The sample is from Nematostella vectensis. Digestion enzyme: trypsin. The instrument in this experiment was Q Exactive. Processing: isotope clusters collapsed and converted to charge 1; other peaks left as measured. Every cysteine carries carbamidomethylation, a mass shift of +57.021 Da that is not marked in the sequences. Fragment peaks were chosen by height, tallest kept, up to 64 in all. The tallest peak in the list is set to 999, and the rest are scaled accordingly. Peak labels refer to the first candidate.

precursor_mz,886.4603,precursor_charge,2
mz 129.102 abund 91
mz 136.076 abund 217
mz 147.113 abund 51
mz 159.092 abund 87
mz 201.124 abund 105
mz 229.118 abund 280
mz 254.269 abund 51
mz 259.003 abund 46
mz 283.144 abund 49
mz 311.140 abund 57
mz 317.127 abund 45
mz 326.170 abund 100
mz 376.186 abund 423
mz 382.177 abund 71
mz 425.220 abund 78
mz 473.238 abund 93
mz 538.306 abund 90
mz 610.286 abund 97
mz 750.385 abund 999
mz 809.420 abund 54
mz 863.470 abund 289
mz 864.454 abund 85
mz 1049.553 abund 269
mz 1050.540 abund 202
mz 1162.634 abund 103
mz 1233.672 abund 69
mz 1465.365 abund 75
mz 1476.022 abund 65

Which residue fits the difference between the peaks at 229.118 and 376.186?
The gap amounts to 147.068; the matching residue is phenylalanine (F) at residue mass 147.068.

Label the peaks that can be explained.
mz,ion
147.113,y1
425.220,y3
538.306,y4
750.385,y6
863.470,y7
1049.553,y8
1162.634,y9
1233.672,y10
229.118,b2
376.186,b3
610.286,b5
129.102,y1-H2O
201.124,a2
283.144,int FY-CO
311.140,int FY
326.170,int IPD
382.177,int FYA
473.238,int PDLF
136.076,imm Y
159.092,imm W

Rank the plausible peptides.
DLFYALWIPDLFMK
Probability correct: 99%